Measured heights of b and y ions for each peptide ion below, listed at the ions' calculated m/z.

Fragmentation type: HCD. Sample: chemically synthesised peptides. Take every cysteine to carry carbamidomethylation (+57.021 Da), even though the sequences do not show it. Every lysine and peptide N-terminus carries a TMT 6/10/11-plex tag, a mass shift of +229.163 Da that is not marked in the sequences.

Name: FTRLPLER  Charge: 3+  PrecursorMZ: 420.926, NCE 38
175.119 [82.0] [y1], 257.653 [20.0] [y4++], 304.162 [12.0] [y2], 317.697 [60.0] [b3++], 374.239 [17.0] [b4++], 377.239 [27.0] [b1], 392.245 [4.0] [y6++], 417.246 [26.0] [y3], 422.766 [11.0] [b5++], 442.769 [9.0] [y7++],
478.286 [21.0] [b2], 479.308 [15.0] [b6++], 514.298 [100.0] [y4], 543.829 [19.0] [b7++], 627.382 [22.0] [y5], 634.387 [1.0] [b3]

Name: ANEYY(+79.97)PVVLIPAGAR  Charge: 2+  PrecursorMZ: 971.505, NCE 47
175.119 [71.0] [y1], 246.156 [9.0] [y2], 301.207 [79.0] [b1], 303.178 [13.0] [y3], 374.215 [6.0] [y4], 415.250 [59.0] [b2], 471.267 [76.0] [y5], 544.293 [100.0] [b3], 584.352 [19.0] [y6], 697.436 [14.0] [y7],
707.356 [74.0] [b4], 796.504 [7.0] [y8], 895.572 [2.0] [y9], 950.386 [36.0] [b5], 992.625 [16.0] [y10], 1047.439 [3.0] [b6], 1146.507 [5.0] [b7]

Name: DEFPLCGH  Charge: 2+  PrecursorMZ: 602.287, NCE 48
156.077 [98.0] [y1], 213.098 [22.0] [y2], 345.197 [47.0] [b1], 373.129 [6.0] [y3], 474.240 [100.0] [b2], 621.308 [58.0] [b3], 718.361 [11.0] [b4], 831.445 [3.0] [b5]

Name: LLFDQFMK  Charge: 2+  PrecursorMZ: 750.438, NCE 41
343.254 [100.0] [b1], 376.276 [47.0] [y1], 456.338 [51.0] [b2], 507.316 [31.0] [y2], 603.407 [14.0] [b3], 654.385 [21.0] [y3], 718.434 [64.0] [b4], 782.443 [25.0] [y4], 846.492 [28.0] [b5], 897.470 [12.0] [y5],
993.561 [12.0] [b6], 1044.539 [13.0] [y6], 1124.601 [4.0] [b7], 1157.623 [9.0] [y7]

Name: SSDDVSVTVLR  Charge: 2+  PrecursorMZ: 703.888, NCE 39
175.119 [100.0] [y1], 288.203 [12.0] [y2], 317.202 [20.0] [b1], 387.271 [7.0] [y3], 404.234 [8.0] [b2], 488.319 [9.0] [y4], 519.261 [43.0] [b3], 587.388 [5.0] [y5], 634.288 [87.0] [b4], 674.420 [12.0] [y6],
733.357 [37.0] [b5], 773.488 [58.0] [y7], 820.389 [45.0] [b6], 888.515 [32.0] [y8], 919.457 [17.0] [b7], 1020.505 [20.0] [b8], 1090.574 [10.0] [y10], 1119.573 [6.0] [b9], 1232.657 [16.0] [b10]